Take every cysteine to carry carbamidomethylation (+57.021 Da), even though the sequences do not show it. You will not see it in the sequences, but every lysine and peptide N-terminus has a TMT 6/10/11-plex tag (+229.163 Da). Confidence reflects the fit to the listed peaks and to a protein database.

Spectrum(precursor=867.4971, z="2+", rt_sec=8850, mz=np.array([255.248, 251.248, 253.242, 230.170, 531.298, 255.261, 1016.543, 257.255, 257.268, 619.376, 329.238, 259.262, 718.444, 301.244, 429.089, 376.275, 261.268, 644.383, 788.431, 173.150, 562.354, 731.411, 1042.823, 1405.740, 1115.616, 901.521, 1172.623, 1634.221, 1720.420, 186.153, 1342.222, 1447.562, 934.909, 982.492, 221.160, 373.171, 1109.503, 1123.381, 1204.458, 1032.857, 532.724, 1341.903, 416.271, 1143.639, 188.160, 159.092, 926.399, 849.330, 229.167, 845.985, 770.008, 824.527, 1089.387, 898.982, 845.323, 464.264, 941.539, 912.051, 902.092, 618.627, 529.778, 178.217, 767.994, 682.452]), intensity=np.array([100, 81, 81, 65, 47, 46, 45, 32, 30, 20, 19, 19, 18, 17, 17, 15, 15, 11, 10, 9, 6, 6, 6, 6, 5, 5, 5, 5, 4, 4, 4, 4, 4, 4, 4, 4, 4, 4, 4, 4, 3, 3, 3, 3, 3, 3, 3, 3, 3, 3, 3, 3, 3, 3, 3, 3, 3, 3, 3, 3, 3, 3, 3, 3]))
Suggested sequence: VSDLSGLDVGWK
Confidence: 0.99
Mods: only the fixed ones; Molecular formula: C73[13C]8H130N16[15N]2O23; Explained intensity: 36%; Bonds covered: 11 of 11; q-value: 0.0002; Measured neutral mass: 1732.980 Da; Residues whose order the peaks leave open: none
Fragment annotation:
230.17 → tag ion
531.30 → b(3)
1016.54 → b(8)
619.38 → y(3)
329.24 → b(1)
718.44 → y(4)
301.24 → a(1)
376.28 → y(1)
644.38 → b(4)
788.43 → b(6)
562.35 → y(2)
731.41 → b(5)
1405.74 → y(11)
1115.62 → b(9)
901.52 → b(7)
1172.62 → b(10)
373.17 → internal DLSG
416.27 → b(2)
159.09 → W immonium

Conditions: Organism of origin: Cyprinodon variegatus. Recorded for this sample: run type: fraction series; material: liver; sex: male; TMT mix: 5 ethinyl estradiol 100 ng/L pools and 5 solvent control (DMSO) pools; time: 7 days exposure. The digesting enzyme was trypsin. The spectra were recorded on LTQ Orbitrap Elite.